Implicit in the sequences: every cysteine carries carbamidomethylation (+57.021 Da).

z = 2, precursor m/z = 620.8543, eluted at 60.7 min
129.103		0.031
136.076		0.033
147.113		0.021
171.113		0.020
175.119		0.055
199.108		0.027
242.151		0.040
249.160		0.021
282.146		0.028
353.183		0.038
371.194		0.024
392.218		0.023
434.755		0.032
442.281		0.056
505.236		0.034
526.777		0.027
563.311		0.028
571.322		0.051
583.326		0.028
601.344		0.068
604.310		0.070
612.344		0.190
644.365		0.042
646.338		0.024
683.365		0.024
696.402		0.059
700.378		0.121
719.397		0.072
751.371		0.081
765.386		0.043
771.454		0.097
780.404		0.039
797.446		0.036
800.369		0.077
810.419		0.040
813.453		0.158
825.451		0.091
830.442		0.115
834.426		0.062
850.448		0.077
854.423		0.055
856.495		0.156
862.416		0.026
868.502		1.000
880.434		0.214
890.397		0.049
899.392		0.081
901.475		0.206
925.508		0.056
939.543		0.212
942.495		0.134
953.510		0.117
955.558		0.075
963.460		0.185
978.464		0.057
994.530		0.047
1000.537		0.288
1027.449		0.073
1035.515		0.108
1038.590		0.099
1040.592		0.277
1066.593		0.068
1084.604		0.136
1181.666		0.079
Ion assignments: {"175.119": "y1 +R", "856.495": "y7", "955.558": "y8 +V", "1084.604": "y9 +E", "583.326": "b5", "696.402": "b6 +I", "825.451": "b7 +E", "953.510": "b8 +Q", "1066.593": "b9 +L", "925.508": "a8", "612.344": "prec-NH3 2+"}
Best hit: REVPTIEQLR [almost certain]
Modified residues: none | Chemical formula: C53H93N17O17 | Calculated mass: 1239.6935 Da | Precursor error: +0.4 ppm | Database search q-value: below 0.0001 | From protein: Putative transmembrane protein (BN1205_004010, B6KH21) | Location: 100-109 | Protein's organism: Toxoplasma gondii
Probably co-isolated: VAQELEEPLGR, charge 2, m/z 620.83; its peaks: b2 171.113, y4 442.281, y5 571.322, y7 813.453, y8 942.495

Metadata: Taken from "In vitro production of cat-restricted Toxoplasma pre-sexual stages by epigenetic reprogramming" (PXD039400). Species listed for the study: Homo sapiens and Toxoplasma gondii RH. Conditions of this sample: strain: RH AP2XII-1 mAID / AP2XI-2 mAID; material: infected human foreskin fibroblast cells; genotype: AP2XII-1 and AP2XI-2 conditional double knockdown (auxin-inducible degron); treatment: indole-3-acetic acid (AP2 depletion); time: 48 h; medium: DMEM with 10% fetal bovine serum. Protease used: trypsin. MS instrument: Q Exactive HF.